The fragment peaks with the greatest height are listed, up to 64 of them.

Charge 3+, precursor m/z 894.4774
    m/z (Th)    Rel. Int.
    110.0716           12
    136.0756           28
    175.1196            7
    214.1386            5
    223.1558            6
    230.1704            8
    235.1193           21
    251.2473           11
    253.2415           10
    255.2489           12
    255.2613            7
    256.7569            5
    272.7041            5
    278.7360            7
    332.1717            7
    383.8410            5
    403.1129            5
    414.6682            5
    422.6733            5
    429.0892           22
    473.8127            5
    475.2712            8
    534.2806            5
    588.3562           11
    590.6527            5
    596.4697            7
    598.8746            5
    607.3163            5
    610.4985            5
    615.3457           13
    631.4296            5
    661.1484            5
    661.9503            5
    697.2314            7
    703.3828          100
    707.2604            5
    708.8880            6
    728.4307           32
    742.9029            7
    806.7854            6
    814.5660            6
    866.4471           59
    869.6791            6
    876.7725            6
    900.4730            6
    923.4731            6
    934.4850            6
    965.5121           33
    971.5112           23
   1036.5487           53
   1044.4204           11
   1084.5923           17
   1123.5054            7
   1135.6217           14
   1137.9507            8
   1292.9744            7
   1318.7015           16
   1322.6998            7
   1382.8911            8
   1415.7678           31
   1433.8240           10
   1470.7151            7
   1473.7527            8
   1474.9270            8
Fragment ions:
175.1196  y(1)
615.3457  y(5)
728.4307  y(6)
900.4730  y(8)
971.5112  y(9)
1084.5923  y(10)
1318.7015  y(12)
1415.7678  y(13)
475.2712  b(3)
588.3562  b(4)
703.3828  b(5)
866.4471  b(6)
965.5121  b(7)
1036.5487  b(8)
1135.6217  b(9)
235.1193  int(PH)
332.1717  int(PPH)
110.0716  immonium H
136.0756  immonium Y
230.1704  intact tag
Assignment: (+229.16)-TSGLDYVAVMPPHIAGDLPLTER
ID confidence: near certain
Molecular formula: C117[13C]4H194N29[15N]O36S
Calculated monoisotopic mass: 2680.4097 Da
Precursor mass error: +0.2 ppm
Share of listed intensity explained: 62%
Protein match: Biliverdin reductase B (A0A3Q2E5V0)
Position in protein: 142-164
Neutral mass: 2680.410 Da

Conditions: The origin of the sample is Cyprinodon variegatus. Experimental condition: run type: fraction series; material: liver; sex: male; TMT mix: 5 ethinyl estradiol 100 ng/L pools and 5 solvent control (DMSO) pools; time: 7 days exposure. Proteins were digested with trypsin. Run on LTQ Orbitrap Elite.